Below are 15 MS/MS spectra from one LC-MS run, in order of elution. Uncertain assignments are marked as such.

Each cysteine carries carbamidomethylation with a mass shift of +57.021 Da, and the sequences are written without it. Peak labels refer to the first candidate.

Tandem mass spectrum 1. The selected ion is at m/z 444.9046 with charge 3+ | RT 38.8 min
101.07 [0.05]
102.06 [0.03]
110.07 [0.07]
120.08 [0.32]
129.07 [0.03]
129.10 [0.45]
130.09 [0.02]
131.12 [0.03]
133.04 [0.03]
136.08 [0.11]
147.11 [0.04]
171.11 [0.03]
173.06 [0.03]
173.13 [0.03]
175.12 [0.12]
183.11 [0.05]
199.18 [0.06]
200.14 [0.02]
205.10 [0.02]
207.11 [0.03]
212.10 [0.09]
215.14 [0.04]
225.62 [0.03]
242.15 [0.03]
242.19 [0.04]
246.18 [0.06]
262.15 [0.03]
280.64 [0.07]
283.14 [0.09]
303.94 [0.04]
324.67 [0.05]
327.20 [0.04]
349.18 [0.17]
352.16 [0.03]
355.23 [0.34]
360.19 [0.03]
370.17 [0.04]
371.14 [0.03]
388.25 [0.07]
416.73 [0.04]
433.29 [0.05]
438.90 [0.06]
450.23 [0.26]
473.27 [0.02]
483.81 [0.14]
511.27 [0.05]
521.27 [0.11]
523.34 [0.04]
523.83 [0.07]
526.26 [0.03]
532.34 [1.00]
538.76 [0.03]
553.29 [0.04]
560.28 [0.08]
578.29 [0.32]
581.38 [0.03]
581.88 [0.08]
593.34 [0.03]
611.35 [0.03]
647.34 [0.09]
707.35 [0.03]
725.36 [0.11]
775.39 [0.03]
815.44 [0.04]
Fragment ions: 175.12 -> y1 | 511.27 -> y5 | 324.67 -> y6++ | 360.19 -> y7++ | 416.73 -> y8++ | 473.27 -> y9++ | 553.29 -> y10++ | 371.14 -> b3-NH3 | 101.07 -> a1 | 200.14 -> a2 | 438.90 -> precursor-H2O+++ | 110.07 -> immonium H | 133.04 -> immonium C(cam)
Possible identities:
  QVCLLAHAHGAR, probability 0.90

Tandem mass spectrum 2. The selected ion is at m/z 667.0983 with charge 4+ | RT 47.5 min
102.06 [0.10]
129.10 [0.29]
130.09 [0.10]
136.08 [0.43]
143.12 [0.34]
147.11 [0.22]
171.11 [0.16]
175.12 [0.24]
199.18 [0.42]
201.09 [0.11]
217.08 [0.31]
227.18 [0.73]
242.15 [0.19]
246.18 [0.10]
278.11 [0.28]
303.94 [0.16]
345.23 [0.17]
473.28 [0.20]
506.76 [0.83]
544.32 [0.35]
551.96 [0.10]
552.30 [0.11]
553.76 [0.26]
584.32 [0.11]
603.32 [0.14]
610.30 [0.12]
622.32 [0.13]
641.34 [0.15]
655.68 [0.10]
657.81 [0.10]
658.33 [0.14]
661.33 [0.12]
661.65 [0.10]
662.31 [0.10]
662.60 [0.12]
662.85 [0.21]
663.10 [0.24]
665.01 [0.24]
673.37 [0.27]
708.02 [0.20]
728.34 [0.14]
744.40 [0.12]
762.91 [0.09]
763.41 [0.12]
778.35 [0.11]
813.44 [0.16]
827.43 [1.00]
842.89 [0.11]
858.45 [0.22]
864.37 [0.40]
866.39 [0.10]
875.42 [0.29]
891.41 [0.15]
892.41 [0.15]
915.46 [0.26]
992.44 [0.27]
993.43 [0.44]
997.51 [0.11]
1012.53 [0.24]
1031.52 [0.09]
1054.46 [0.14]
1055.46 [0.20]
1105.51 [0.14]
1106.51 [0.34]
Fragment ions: 175.12 -> y1 | 345.23 -> y3 | 473.28 -> y4 | 544.32 -> y5 | 673.37 -> y6 | 744.40 -> y7 | 858.45 -> y9 | 915.46 -> y10 | 1012.53 -> y11 | 506.76 -> y11++ | 762.91 -> b13++ | 827.43 -> b14++ | 551.96 -> b14+++ | 584.32 -> b15+++ | 603.32 -> b16+++ | 622.32 -> b17+++ | 641.34 -> b18+++ | 665.01 -> b19+++ | 708.02 -> b20+++ | 662.60 -> precursor-H2O++++ | 662.85 -> precursor-NH3++++ | 102.06 -> immonium E | 552.30 -> b14+++ iso1 | 663.10 -> precursor-NH3++++ iso1 | 763.41 -> b13++ iso1
Possible identities:
  MTSPSRRPIPCKLEPGGGAEAQAVR, probability 0.90

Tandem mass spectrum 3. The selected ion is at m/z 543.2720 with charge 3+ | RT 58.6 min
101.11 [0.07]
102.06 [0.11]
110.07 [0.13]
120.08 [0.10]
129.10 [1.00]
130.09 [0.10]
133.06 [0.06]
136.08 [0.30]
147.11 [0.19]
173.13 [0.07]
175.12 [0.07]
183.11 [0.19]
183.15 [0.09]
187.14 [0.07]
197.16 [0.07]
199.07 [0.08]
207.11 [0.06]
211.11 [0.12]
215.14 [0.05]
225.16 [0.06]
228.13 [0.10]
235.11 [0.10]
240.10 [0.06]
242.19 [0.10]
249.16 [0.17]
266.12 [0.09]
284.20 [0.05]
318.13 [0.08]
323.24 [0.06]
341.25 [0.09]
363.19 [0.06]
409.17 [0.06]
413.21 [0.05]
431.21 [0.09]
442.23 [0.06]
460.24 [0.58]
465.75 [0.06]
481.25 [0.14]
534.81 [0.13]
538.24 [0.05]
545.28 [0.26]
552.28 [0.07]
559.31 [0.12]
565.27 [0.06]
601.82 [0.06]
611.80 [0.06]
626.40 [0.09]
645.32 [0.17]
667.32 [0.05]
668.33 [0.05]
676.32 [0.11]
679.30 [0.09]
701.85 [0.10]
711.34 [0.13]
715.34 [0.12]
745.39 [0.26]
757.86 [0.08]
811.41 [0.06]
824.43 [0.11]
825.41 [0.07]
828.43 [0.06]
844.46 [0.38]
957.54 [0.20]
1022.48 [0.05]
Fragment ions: 147.11 -> y1 | 565.27 -> y5 | 1022.48 -> y9 | 611.80 -> y11++ | 676.32 -> y12++ | 757.86 -> y13++ | 129.10 -> y1-H2O | 130.09 -> y1-NH3 | 667.32 -> b12-NH3++ | 249.16 -> a2 | 101.11 -> immonium K | 102.06 -> immonium E | 136.08 -> immonium Y
Possible identities:
  IYESIEEAKSEAMK, probability 0.90
Probably mixed in: KLVWVPSEK (2+, m/z 543.32): 242.19 -> b2 | 341.25 -> b3 | 460.24 -> y4 | 559.31 -> y5 | 626.40 -> b5 | 745.39 -> y6 | 844.46 -> y7 | 957.54 -> y8

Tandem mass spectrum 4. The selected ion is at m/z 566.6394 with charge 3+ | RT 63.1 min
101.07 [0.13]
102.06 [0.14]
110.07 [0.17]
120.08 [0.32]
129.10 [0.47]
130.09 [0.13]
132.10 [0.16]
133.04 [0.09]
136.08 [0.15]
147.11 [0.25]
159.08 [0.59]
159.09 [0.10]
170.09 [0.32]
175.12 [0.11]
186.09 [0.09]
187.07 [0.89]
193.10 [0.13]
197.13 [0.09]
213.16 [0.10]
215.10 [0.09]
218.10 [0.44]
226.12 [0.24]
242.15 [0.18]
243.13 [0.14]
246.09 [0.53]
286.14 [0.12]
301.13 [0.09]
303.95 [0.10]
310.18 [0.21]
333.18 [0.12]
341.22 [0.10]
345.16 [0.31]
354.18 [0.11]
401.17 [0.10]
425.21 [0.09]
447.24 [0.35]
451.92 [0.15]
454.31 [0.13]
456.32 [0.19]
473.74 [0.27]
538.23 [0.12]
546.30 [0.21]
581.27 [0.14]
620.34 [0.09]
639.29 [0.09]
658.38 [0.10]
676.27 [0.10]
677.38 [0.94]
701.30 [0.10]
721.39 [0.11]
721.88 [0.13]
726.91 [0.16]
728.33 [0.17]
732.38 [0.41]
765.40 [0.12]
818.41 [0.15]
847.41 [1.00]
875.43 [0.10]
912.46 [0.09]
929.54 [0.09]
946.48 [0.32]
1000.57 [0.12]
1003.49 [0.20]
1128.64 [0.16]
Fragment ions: 147.11 -> y1 | 333.18 -> y3 | 929.54 -> y8 | 1000.57 -> y9 | 1128.64 -> y10 | 677.38 -> y12++ | 451.92 -> y12+++ | 726.91 -> y13++ | 246.09 -> b2 | 345.16 -> b3 | 129.10 -> y1-H2O | 130.09 -> y1-NH3 | 620.34 -> y11-NH3++ | 218.10 -> a2 | 354.18 -> internal-PQQ | 425.21 -> internal-PQQA | 101.07 -> immonium Q | 102.06 -> immonium E
Possible identities:
  NMVPQQALVIRDGEK, probability 0.99

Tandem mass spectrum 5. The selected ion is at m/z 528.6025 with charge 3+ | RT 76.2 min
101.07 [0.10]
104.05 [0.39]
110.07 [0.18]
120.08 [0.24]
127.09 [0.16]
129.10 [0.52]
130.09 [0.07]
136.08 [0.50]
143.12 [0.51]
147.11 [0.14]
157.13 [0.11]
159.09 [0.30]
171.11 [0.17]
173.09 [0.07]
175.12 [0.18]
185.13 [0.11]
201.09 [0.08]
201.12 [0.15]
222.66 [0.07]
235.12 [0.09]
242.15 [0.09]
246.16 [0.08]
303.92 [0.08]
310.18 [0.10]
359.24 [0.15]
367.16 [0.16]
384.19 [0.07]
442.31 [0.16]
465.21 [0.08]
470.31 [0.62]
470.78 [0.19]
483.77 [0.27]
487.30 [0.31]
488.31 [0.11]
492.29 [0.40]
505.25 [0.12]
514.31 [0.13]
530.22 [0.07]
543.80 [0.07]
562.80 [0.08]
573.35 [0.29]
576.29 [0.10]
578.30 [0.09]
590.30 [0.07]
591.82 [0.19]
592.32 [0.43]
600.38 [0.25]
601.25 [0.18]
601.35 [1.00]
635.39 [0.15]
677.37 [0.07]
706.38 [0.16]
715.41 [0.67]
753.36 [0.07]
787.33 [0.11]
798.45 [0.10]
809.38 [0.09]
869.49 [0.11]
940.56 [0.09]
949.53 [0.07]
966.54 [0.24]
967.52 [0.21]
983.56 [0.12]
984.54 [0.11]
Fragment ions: 175.12 -> y1 | 505.25 -> y4 | 576.29 -> y5 | 101.07 -> immonium Q | 120.08 -> immonium F | 136.08 -> immonium Y | 159.09 -> immonium W
Possible identities:
  KYGVAVQDFAGSWR, probability 0.60

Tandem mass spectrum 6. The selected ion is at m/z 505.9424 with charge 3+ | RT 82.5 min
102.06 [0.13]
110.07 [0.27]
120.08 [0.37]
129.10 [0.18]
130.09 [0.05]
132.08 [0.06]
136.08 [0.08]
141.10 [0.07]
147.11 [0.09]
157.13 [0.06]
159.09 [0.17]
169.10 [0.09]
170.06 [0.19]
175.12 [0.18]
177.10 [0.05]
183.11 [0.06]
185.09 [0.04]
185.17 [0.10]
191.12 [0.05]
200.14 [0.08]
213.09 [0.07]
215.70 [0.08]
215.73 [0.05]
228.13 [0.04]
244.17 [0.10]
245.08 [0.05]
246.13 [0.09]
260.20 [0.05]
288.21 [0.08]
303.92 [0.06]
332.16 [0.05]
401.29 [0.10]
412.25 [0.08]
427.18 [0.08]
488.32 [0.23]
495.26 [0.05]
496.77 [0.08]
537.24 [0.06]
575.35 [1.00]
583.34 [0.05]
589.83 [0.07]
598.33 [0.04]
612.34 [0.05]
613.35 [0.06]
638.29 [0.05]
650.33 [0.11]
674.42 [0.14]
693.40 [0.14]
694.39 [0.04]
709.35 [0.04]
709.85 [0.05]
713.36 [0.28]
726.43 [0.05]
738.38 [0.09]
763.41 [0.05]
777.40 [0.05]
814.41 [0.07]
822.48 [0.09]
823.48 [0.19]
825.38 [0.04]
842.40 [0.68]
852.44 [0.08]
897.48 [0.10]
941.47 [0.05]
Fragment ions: 175.12 -> y1 | 288.21 -> y2 | 401.29 -> y3 | 488.32 -> y4 | 575.35 -> y5 | 674.42 -> y6 | 228.13 -> b2 | 598.33 -> b5 | 713.36 -> b6 | 842.40 -> b7 | 941.47 -> b8 | 825.38 -> b7-NH3 | 200.14 -> a2 | 814.41 -> a7 | 102.06 -> immonium E
Possible identities:
  NLRDVDEVSSLLR, probability 0.99

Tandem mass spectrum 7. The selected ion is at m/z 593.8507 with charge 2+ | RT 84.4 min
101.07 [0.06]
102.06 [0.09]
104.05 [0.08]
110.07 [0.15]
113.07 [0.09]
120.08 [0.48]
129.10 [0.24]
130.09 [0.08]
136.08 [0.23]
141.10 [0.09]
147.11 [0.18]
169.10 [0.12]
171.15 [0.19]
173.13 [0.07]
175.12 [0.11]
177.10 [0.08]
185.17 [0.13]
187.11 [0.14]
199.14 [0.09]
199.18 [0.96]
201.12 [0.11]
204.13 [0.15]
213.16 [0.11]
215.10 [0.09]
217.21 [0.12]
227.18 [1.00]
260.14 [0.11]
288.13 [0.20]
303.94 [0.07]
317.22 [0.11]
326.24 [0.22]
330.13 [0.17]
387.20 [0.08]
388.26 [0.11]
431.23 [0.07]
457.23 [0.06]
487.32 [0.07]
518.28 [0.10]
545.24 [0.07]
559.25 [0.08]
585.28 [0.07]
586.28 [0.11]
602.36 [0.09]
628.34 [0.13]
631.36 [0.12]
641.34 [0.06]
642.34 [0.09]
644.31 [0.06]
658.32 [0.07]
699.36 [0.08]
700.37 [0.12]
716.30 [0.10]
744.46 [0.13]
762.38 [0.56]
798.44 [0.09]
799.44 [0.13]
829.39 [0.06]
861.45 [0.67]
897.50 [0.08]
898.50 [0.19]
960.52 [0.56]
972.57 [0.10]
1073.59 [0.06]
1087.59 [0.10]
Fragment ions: 147.11 -> y1 | 204.13 -> y2 | 317.22 -> y3 | 388.26 -> y4 | 487.32 -> y5 | 602.36 -> y6 | 762.38 -> y7 | 861.45 -> y8 | 431.23 -> y8++ | 960.52 -> y9 | 1073.59 -> y10 | 227.18 -> b2 | 326.24 -> b3 | 700.37 -> b6 | 799.44 -> b7 | 129.10 -> y1-H2O | 130.09 -> y1-NH3 | 187.11 -> y2-NH3 | 199.18 -> a2 | 171.15 -> internal-VV-CO | 185.17 -> internal-LV-CO | 199.14 -> internal-VV | 213.16 -> internal-LV | 215.10 -> internal-DV
Possible identities:
  LLVVCDVALGK, probability 0.99

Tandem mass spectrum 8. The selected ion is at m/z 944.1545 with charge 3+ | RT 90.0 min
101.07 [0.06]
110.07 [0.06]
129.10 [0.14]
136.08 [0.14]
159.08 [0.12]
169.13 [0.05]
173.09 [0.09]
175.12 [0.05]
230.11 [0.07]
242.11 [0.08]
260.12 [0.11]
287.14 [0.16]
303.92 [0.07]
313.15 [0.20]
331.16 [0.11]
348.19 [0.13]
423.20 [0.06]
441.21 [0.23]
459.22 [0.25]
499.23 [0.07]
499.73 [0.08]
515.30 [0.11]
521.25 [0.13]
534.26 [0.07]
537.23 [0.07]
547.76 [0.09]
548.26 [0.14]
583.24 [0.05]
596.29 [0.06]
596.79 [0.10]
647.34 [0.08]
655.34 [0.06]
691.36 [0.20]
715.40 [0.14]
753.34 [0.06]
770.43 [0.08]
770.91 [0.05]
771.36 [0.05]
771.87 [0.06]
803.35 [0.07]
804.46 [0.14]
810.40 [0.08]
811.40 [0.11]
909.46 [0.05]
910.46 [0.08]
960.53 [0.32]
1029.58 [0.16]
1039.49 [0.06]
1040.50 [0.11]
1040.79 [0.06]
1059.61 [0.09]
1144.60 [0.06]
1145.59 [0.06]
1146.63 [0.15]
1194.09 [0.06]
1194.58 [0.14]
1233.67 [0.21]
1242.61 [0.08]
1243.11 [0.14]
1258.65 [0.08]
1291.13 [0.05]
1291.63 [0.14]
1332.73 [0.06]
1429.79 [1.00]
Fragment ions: 1029.58 -> y9 | 515.30 -> y9++ | 1144.60 -> y10 | 1258.65 -> y11 | 1243.11 -> b21++ | 129.10 -> y1-H2O | 101.07 -> immonium Q | 136.08 -> immonium Y
Possible identities:
  YKEWVDQNSPVLLNDPVLCDVAKK, probability 0.60

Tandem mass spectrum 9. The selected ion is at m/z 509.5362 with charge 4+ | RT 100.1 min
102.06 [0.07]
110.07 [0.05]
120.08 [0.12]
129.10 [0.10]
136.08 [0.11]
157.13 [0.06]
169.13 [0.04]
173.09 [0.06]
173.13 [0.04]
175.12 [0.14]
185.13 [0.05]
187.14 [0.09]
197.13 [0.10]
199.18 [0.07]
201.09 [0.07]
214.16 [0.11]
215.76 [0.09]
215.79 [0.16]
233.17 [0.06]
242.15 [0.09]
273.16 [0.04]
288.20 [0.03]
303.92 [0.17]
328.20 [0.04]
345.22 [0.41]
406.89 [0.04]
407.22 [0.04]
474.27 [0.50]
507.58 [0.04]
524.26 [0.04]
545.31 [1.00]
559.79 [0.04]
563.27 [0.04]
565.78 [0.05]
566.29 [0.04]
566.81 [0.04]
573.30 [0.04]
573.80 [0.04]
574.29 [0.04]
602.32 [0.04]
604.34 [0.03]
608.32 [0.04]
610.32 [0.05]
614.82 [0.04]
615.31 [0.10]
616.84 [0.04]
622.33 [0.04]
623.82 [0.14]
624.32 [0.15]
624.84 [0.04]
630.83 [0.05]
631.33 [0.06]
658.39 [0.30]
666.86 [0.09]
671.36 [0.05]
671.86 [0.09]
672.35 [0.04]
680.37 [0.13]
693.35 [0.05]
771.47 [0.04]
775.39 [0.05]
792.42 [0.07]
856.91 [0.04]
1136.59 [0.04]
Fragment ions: 175.12 -> y1 | 288.20 -> y2 | 345.22 -> y3 | 474.27 -> y4 | 545.31 -> y5 | 273.16 -> y5++ | 658.39 -> y6 | 771.47 -> y7 | 242.15 -> b2 | 328.20 -> y3-NH3 | 524.26 -> b9-NH3++ | 573.30 -> b10-H2O++ | 573.80 -> b10-NH3++ | 623.82 -> b11-H2O++ | 624.32 -> b11-NH3++ | 680.37 -> b12-H2O++ | 214.16 -> a2 | 157.13 -> internal-LA-CO | 173.09 -> internal-AE-CO | 185.13 -> internal-LA | 201.09 -> internal-AE | 102.06 -> immonium E | 110.07 -> immonium H
Possible identities:
  QLLDDHKDVVTLLAEGLR, probability 0.90

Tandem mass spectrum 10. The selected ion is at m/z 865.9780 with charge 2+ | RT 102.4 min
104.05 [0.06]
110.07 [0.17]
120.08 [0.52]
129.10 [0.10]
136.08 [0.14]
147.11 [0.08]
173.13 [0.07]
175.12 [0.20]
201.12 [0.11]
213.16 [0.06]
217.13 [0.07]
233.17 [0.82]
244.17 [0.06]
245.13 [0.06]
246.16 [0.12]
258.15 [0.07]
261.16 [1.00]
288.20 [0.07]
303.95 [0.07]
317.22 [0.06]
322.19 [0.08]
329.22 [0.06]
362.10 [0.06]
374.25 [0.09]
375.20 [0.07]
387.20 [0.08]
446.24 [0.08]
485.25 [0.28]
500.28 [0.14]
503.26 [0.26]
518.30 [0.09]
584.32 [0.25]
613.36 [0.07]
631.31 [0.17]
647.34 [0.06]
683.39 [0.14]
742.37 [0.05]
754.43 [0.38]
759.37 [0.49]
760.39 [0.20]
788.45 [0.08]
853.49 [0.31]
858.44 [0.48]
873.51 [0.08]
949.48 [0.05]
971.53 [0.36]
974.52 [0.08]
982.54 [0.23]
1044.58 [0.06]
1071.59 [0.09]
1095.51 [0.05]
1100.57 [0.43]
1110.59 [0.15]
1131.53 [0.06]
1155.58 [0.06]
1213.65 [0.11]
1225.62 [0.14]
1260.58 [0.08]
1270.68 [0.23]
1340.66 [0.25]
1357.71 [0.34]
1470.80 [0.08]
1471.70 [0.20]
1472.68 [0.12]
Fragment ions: 175.12 -> y1 | 246.16 -> y2 | 375.20 -> y3 | 446.24 -> y4 | 503.26 -> y5 | 759.37 -> y7 | 858.44 -> y8 | 971.53 -> y9 | 1100.57 -> y10 | 1213.65 -> y11 | 1270.68 -> y12 | 1357.71 -> y13 | 1470.80 -> y14 | 261.16 -> b2 | 374.25 -> b3 | 518.30 -> b5 | 873.51 -> b8 | 485.25 -> y5-H2O | 233.17 -> a2 | 173.13 -> internal-LS-CO | 201.12 -> internal-LS | 213.16 -> internal-LV | 258.15 -> internal-LSG | 120.08 -> immonium F
Possible identities:
  LFLSGLELVQQGAEAR, probability 0.99
Probably mixed in: LFMDDQEVAVVYFR (2+, m/z 866.43): 322.19 -> y2 | 584.32 -> y4 | 754.43 -> y6 | 853.49 -> y7 | 982.54 -> y8 | 1110.59 -> y9 | 1225.62 -> y10 | 1340.66 -> y11

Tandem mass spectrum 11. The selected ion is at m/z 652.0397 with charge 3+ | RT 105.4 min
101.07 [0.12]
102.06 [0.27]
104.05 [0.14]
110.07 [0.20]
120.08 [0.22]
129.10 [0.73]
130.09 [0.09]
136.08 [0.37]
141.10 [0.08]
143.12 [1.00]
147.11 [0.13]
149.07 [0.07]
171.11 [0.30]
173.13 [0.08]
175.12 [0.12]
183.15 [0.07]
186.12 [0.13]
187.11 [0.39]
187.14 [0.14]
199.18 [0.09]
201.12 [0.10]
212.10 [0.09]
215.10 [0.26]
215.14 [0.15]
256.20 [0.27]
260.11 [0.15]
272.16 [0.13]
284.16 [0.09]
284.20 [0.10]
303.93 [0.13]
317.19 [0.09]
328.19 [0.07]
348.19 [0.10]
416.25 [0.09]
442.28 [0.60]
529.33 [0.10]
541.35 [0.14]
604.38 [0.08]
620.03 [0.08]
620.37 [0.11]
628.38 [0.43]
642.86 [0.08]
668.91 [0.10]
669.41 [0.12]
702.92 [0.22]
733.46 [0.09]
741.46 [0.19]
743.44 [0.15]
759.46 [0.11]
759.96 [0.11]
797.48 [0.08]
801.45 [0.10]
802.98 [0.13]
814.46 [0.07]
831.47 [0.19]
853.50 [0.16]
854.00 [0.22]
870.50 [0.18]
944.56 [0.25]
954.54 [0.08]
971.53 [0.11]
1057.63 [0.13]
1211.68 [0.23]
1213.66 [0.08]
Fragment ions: 175.12 -> y1 | 442.28 -> y4 | 541.35 -> y5 | 628.38 -> y6 | 741.46 -> y7 | 870.50 -> y8 | 1211.68 -> y11 | 215.10 -> b2 | 328.19 -> b3 | 743.44 -> b7 | 971.53 -> b9 | 1213.66 -> b11 | 187.11 -> a2 | 284.16 -> internal-SVP | 317.19 -> internal-TSK | 416.25 -> internal-TSKV | 102.06 -> immonium E | 104.05 -> immonium M
Possible identities:
  DVITSKVPMLELSVPGIR, probability 0.99

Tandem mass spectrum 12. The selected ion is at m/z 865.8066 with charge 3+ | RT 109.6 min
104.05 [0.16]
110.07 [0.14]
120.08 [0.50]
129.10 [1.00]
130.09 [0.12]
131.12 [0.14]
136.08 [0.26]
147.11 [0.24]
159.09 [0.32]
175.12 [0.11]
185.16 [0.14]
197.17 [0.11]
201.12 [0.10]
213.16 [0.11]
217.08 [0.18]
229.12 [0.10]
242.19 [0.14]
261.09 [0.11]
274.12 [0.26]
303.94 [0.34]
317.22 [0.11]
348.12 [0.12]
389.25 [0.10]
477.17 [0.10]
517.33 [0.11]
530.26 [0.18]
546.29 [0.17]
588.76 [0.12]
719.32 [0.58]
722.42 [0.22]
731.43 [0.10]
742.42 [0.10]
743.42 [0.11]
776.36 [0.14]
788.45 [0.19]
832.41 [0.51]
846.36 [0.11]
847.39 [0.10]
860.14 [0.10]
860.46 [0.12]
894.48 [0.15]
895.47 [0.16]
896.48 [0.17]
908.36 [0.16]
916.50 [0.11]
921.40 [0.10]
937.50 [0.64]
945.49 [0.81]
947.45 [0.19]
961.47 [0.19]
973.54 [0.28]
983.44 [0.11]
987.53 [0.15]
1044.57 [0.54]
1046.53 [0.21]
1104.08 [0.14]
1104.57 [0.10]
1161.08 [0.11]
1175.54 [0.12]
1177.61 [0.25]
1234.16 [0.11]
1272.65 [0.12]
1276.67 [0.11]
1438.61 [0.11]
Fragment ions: 147.11 -> y1 | 937.50 -> y16++ | 1104.08 -> y19++ | 1177.61 -> y20++ | 1234.16 -> y21++ | 242.19 -> b2 | 389.25 -> b3 | 722.42 -> b6 | 129.10 -> y1-H2O | 130.09 -> y1-NH3 | 947.45 -> b16-NH3++ | 860.14 -> precursor-NH3+++ | 120.08 -> immonium F | 159.09 -> immonium W
Possible identities:
  KLFSFVPSWNLTCKDSLLQALK, probability 0.90

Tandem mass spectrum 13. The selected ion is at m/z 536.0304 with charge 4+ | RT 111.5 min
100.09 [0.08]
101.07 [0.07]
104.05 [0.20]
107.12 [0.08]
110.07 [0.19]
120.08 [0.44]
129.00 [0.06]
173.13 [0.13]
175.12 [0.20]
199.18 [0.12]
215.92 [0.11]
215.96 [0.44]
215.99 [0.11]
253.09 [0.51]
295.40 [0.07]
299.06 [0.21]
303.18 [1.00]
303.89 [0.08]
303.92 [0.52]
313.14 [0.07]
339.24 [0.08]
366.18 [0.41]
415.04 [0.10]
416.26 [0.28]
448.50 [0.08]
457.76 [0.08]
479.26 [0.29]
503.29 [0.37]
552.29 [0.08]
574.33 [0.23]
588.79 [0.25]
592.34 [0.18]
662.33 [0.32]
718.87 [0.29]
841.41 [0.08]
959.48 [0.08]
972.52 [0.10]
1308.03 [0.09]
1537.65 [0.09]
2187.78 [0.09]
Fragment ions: 175.12 -> y1 | 303.18 -> y3 | 416.26 -> y4 | 503.29 -> y5 | 574.33 -> y6 | 253.09 -> b2 | 366.18 -> b3 | 479.26 -> b4 | 592.34 -> b5 | 588.79 -> b10++ | 662.33 -> b11++ | 718.87 -> b12++ | 104.05 -> immonium M | 110.07 -> immonium H | 120.08 -> immonium F
Possible identities:
  DHILLFNDAHFLMASLGAR, probability 0.99

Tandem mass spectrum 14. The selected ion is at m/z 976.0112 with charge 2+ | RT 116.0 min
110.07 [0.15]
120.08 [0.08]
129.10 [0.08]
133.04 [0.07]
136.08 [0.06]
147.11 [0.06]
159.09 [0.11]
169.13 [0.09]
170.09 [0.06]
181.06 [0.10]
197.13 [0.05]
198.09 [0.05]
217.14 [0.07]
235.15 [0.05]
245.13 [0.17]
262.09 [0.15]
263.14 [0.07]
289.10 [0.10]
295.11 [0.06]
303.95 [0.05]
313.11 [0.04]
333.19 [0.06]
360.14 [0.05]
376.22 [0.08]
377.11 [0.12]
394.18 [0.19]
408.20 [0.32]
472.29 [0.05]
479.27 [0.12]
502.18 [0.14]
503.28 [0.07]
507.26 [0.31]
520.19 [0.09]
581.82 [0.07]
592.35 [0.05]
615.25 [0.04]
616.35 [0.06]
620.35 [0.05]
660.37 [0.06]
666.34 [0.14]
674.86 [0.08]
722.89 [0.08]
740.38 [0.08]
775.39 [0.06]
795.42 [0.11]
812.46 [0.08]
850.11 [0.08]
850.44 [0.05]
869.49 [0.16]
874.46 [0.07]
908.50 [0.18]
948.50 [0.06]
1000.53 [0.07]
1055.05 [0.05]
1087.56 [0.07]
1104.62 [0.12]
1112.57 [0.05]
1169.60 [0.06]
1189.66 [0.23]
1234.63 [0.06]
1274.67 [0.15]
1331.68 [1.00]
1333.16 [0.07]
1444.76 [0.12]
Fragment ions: 472.29 -> y4 | 616.35 -> y6 | 812.46 -> y8 | 869.49 -> y9 | 1000.53 -> y10 | 1087.56 -> y11 | 1234.63 -> y12 | 1331.68 -> y13 | 666.34 -> y13++ | 1444.76 -> y14 | 722.89 -> y14++ | 245.13 -> b2 | 408.20 -> b3 | 507.26 -> b4 | 620.35 -> b5 | 217.14 -> a2 | 479.27 -> a4 | 592.35 -> a5 | 169.13 -> internal-PV-CO | 197.13 -> internal-PV | 235.15 -> internal-YV-CO | 263.14 -> internal-YV | 295.11 -> internal-MY | 376.22 -> internal-YVL | 394.18 -> internal-MYV | 120.08 -> immonium F | 136.08 -> immonium Y
Possible identities:
  IMYVLPFSMGPVGSPLSR, probability 0.99

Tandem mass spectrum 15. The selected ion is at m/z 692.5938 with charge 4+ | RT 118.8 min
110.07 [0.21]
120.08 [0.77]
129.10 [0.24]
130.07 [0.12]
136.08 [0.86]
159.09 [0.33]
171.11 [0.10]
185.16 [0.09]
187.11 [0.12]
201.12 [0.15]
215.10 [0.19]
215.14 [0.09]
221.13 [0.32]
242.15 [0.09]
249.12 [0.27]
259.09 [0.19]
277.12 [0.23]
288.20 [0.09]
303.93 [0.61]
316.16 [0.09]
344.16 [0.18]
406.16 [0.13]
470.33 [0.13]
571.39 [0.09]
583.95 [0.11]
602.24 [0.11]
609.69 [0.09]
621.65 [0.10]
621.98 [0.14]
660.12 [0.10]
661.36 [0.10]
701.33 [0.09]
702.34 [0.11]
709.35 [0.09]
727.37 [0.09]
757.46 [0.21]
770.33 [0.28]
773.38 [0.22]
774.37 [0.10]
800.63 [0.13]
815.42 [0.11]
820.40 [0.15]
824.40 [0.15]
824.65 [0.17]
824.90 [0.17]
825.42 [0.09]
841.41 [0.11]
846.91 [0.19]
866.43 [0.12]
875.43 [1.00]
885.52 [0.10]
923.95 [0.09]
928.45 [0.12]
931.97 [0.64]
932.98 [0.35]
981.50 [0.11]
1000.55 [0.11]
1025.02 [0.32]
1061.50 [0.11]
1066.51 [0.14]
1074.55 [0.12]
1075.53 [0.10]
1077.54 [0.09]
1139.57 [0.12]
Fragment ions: 727.37 -> y6 | 773.38 -> y13++ | 846.91 -> y14++ | 875.43 -> y15++ | 583.95 -> y15+++ | 931.97 -> y16++ | 621.65 -> y16+++ | 981.50 -> y17++ | 1025.02 -> y18++ | 1074.55 -> y19++ | 215.10 -> b2 | 1075.53 -> b10 | 129.10 -> y1-H2O | 709.35 -> y6-H2O | 866.43 -> y15-H2O++ | 344.16 -> b3-H2O | 602.24 -> b5-H2O | 701.33 -> b6-H2O | 187.11 -> a2 | 406.16 -> internal-FEE | 110.07 -> immonium H | 120.08 -> immonium F | 621.98 -> y16+++ iso1
Possible identities:
  (ac)-ATFEEVSVLGFEEFDKAVKEHEGK, probability 0.90

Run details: Sample species: Mus musculus. Proximal and distal colonic epithelium of healthy wild-type mice were compared using a combined metabolomics, lipidomics and proteomics workflow. Each colon region was sampled from four mice in three biopsies each. The proteomics data are label-free. Sample conditions: genotype: wild type; health: healthy. Digestion enzyme: trypsin. Data were collected with HCD fragmentation on Q Exactive HF-X.